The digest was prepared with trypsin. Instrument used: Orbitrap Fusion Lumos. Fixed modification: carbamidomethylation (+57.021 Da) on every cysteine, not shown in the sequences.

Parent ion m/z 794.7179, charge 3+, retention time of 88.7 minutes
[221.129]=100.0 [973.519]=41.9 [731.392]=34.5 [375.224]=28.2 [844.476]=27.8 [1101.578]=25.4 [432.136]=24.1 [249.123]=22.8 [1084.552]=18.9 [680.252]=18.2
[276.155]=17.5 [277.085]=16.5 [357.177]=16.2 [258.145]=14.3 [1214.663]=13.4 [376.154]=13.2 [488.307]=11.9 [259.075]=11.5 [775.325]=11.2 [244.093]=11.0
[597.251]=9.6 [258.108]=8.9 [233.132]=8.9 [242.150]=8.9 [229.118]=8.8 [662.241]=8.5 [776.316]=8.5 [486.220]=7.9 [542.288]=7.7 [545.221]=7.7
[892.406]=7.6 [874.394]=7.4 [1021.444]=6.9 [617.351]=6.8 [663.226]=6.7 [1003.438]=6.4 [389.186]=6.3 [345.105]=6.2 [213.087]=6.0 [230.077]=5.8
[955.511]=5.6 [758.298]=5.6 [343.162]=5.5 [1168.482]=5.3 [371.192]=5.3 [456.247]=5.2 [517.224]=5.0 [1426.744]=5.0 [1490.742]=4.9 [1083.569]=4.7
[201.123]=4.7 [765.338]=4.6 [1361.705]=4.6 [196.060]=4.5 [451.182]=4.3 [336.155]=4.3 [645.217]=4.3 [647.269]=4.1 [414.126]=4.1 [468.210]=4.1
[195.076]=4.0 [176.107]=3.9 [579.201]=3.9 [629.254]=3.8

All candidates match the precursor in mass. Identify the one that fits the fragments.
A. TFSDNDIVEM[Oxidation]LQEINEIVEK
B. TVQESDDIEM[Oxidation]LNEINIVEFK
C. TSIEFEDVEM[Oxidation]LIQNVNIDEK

A, i.e. TFSDNDIVEM[Oxidation]LQEINEIVEK.

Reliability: 99%
Assignments: 221.129 a2 | 973.519 y8 | 731.392 y6 | 375.224 y3 | 844.476 y7 | 1101.578 y9 | 432.136 internal-SDND | 249.123 b2 | 1084.552 y9-NH3 | 680.252 b6 | 276.155 y2 | 277.085 internal-EM[Oxidation] | 357.177 internal-EIN | 258.145 y2-H2O | 1214.663 y10 | 376.154 internal-VEM[Oxidation] | 488.307 y4 | 259.075 internal-EM[Oxidation]-H2O | 775.325 b7-H2O | 244.093 internal-NE | 258.108 internal-QE | 242.150 internal-LQ | 229.118 internal-DI | 662.241 b6-H2O | 776.316 b7-NH3 | 486.220 internal-EINE | 542.288 y9-H2O 2+ | 892.406 b8 | 874.394 b8-H2O | 1021.444 b9 | 617.351 y5 | 663.226 b6-NH3 | 1003.438 b9-H2O | 389.186 internal-M[Oxidation]LQ | 345.105 internal-DND | 230.077 internal-DN | 955.511 y8-H2O | 343.162 internal-NDI | 1168.482 b10 | 371.192 internal-LQE | 456.247 internal-NEIV | 1426.744 y12-CH4SO | 1490.742 y12 | 1083.569 y9-H2O | 201.123 internal-DI-CO | 1361.705 y11 | 451.182 b4 | 336.155 b3